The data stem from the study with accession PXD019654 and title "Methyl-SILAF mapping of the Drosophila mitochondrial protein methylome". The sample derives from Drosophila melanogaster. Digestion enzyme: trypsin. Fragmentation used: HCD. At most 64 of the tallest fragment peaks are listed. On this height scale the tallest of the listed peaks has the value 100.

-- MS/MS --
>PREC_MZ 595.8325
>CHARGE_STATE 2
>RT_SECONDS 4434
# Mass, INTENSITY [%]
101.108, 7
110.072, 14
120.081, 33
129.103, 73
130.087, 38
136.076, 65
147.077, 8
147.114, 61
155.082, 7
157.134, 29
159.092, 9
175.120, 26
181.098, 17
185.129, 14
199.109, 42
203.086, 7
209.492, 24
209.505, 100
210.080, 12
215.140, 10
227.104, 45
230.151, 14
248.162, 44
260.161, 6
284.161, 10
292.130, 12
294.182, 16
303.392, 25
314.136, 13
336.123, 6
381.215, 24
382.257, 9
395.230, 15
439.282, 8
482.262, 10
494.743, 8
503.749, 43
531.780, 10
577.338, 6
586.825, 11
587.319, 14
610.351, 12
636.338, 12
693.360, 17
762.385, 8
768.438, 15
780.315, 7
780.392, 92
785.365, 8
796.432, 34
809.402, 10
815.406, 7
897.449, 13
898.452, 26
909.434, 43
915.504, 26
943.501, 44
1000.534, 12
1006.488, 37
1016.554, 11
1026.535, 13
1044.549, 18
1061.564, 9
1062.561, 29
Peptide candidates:
#1 KPRPMWFTK | high
PTMs: none | Formula: C57H87N15O11S | Cleavages seen: 6 of 8 | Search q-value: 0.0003 | Taxon: Drosophila melanogaster | Measured neutral mass: 1189.650 Da
Annotation:
147.114: y(1) +K
248.162: y(2) +T
395.230: y(3) +F
809.402: y(6) +PMW
1062.561: y(8) +PR
531.780: y(8)^2
382.257: b(3) +KPR
610.351: b(5) +PM
796.432: b(6) +W
943.501: b(7) +F
1044.549: b(8) +T
129.103: y(1)-18
130.087: y(1)-17
230.151: y(2)-18
1026.535: b(8)-18
101.108: a(1)
768.438: a(6)
915.504: a(7)
1016.554: a(8)
586.825: p-18^2
587.319: p-17^2
815.406: PRPMWF internal
120.081: Imm-F
159.092: Imm-W